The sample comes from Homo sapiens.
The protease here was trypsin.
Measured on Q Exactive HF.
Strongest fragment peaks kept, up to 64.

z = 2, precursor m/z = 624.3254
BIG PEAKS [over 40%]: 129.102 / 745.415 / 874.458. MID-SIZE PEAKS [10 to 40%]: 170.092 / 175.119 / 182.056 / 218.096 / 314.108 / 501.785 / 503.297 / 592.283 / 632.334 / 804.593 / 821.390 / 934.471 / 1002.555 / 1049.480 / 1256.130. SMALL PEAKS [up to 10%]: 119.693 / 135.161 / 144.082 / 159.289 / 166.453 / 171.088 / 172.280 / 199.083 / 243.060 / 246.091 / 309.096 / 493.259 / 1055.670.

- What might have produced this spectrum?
  NMKEIETNLR
Estimated probability: 99%

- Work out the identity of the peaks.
  175.119 y1; 218.096 a2; 246.091 b2; 501.785 y8(2+); 503.297 y4; 632.334 y5; 745.415 y6; 874.458 y7; 1002.555 y8

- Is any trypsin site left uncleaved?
  Yes, 1: after K3.

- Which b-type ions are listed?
  b2.